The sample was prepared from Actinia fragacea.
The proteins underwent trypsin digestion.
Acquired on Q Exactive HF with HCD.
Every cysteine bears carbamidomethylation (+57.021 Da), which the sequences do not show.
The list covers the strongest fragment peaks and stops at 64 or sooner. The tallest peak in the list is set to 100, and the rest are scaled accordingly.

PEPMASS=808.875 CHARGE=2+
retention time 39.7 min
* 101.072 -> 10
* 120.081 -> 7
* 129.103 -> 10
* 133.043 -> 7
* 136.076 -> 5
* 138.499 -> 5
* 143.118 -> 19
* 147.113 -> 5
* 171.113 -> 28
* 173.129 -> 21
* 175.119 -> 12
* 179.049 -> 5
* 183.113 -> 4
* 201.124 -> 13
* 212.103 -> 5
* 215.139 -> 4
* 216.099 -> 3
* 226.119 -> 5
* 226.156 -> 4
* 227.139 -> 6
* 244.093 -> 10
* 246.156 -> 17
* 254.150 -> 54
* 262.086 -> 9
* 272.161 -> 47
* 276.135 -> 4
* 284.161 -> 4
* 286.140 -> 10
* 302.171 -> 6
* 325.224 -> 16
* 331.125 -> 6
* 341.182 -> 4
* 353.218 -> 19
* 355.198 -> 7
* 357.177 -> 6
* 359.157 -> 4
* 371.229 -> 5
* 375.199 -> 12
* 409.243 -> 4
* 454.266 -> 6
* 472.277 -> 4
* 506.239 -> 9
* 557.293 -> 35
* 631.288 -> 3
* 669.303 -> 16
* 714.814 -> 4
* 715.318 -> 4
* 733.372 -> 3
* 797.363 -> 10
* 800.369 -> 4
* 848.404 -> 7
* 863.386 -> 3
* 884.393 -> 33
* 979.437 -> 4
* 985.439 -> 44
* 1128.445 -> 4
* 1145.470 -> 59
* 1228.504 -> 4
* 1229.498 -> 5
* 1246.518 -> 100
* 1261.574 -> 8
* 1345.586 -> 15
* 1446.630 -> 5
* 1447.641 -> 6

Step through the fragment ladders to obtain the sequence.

For the precursor at m/z 808.875 in charge state 2+, the neutral mass is 1615.735 Da.

y ladder from the C-terminus, baseline water + proton = 19.018:
y1 175.119: +156.101 = R
y2 246.156: +71.037 = A
y3 375.199: +129.043 = E
y4 506.239: +131.040 = M
y5 669.303: +163.064 = Y
y6 797.363: +128.060 = Q
y7 884.393: +87.030 = S
y8 985.439: +101.046 = T
y9 1145.470: +160.031 = C(+57.02)
y10 1246.518: +101.048 = T
y11 1345.586: +99.068 = V
y12 1446.630: +101.044 = T
Last y -> MH+ (whole peptide): 170.11 = tentatively A + V, or G + L/I, order unknown

The b ions, taken from the N-terminus, build up from a proton (1.007):
b2 171.113: +170.106 = tentatively A + V, or G + L/I, order unknown
b3 272.161: +101.048 = T
b4 371.229: +99.068 = V
b5 472.277: +101.048 = T

Partial sequence: [gap 170.106]TVTCTSQYMEAR.

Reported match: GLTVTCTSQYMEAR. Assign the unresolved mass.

The gap of 170.106 is GL, calculated 170.106.
Calculated mass 1615.733 Da; observed 1615.735 Da.

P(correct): 99%
Assignments:
m/z 101.072: imm(Q)
m/z 133.043: imm(C(cam))
m/z 136.076: imm(Y)
m/z 143.118: a_2
m/z 171.113: b_2
m/z 173.129: TV-CO internal
m/z 175.119: y_1
m/z 183.113: TV-H2O internal
m/z 201.124: TV internal
m/z 215.139: LT internal
m/z 216.099: SQ internal
m/z 246.156: y_2
m/z 254.150: b_3-H2O
m/z 262.086: TC internal
m/z 272.161: b_3
m/z 284.161: TVT-H2O internal
m/z 302.171: TVT internal
m/z 353.218: b_4-H2O
m/z 371.229: b_4
m/z 375.199: y_3
m/z 454.266: b_5-H2O
m/z 472.277: b_5
m/z 506.239: y_4
m/z 669.303: y_5
m/z 714.814: y_12-H2O²⁺
m/z 715.318: y_12-H2O²⁺ isotope
m/z 797.363: y_6
m/z 800.369: precursor-NH3²⁺
m/z 884.393: y_7
m/z 985.439: y_8
m/z 1128.445: y_9-NH3
m/z 1145.470: y_9
m/z 1228.504: y_10-H2O
m/z 1229.498: y_10-NH3
m/z 1246.518: y_10
m/z 1345.586: y_11
m/z 1446.630: y_12
m/z 1447.641: y_12 isotope